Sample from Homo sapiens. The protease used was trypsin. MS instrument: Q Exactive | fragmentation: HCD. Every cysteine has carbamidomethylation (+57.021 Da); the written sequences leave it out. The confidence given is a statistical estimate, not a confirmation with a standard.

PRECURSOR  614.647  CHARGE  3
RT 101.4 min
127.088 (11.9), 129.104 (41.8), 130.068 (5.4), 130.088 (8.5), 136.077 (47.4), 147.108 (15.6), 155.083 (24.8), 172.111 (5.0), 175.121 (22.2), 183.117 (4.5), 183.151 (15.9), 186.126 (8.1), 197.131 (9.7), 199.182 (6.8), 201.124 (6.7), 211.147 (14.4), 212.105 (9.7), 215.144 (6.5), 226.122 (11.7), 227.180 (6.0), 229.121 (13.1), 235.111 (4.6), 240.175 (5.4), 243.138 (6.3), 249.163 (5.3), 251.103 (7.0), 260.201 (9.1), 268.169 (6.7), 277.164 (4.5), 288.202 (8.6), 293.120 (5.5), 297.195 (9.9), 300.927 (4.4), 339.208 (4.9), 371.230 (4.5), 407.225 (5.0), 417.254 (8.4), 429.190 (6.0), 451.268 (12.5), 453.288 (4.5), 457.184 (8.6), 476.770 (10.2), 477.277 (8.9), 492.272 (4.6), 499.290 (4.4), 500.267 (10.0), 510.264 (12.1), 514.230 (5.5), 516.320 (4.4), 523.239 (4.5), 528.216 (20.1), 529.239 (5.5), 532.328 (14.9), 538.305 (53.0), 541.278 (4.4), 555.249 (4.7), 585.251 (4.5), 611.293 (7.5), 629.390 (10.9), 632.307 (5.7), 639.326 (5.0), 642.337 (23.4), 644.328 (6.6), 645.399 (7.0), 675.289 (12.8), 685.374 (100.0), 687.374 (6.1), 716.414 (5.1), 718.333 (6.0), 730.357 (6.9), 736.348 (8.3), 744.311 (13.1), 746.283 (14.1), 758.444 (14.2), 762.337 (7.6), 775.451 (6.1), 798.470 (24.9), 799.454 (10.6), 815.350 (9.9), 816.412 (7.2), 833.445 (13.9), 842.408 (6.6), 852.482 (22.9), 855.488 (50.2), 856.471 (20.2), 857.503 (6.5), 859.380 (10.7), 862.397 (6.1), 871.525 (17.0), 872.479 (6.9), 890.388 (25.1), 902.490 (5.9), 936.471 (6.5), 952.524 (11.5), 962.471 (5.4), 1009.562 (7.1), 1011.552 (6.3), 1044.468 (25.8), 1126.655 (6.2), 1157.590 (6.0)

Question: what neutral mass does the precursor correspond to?
1840.919 Da, which is the difference m/z − 1.00728 multiplied by 3.

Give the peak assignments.
175.121 y1 +R; 288.202 y2 +I; 451.268 y3 +Y; 538.305 y4 +S; 685.374 y5 +F; 798.470 y6 +L; 855.488 y7 +G; 952.524 y8 +P; 476.770 y8^2; 1009.562 y9 +G; 457.184 b4; 528.216 b5 +A; 675.289 b6 +F; 762.337 b7 +S; 890.388 b9 +AG; 1044.468 b11 +PG; 744.311 b7-18; 815.350 b8-18; 429.190 a4; 862.397 a9; 212.105 int GPG; 226.122 int AGP; 268.169 int PGL; 136.077 immonium Y

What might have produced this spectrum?
GDFHAFSAGPGLFSYIR (confident, 99%)

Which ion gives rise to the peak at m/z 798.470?
For m/z 798.470, the assignment is y6: the last 6 residues (LFSYIR), charge 1+.

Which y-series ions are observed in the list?
y1, y2, y3, y4, y5, y6, y7, y8 and y9.

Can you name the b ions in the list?
b4, b5, b6, b7, b9 and b11.

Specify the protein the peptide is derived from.
Amino acid transporter heavy chain SLC3A2 (SLC3A2, P08195), residues 539 to 555.